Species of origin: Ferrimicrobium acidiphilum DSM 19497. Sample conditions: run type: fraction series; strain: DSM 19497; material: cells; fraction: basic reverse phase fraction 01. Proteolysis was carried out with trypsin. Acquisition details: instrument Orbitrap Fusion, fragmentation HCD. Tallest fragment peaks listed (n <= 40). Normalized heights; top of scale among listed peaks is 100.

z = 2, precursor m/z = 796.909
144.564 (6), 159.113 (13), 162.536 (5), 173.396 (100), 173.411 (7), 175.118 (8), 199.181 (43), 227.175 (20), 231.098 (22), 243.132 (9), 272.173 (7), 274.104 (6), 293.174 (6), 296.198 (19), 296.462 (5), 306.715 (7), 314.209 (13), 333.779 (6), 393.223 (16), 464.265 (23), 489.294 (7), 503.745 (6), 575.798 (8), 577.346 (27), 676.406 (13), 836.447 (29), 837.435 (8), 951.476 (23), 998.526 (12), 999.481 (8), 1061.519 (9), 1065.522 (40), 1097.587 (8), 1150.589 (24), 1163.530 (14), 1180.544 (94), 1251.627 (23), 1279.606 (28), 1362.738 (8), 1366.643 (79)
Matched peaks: y10 (1180.544) | y12 (1366.643) | a2 (199.181) | y9 (1065.522) | y7 (836.447) | y11 (1279.606) | y5 (577.346) | y4 (464.265) | y8 (951.476) | b2 (227.175) | b3-H2O (296.198) | y3 (393.223) | y10-NH3 (1163.530) | b3 (314.209) | y6 (676.406) | y1 (175.118)
Sequence: LLSVDNDC[Carbamidomethyl]VLAFAR
Confidence in the match: 0.99
Modifications: carbamidomethylation on C8; Measured neutral mass: 1591.803 Da; Order not shown by the fragments: F12-A13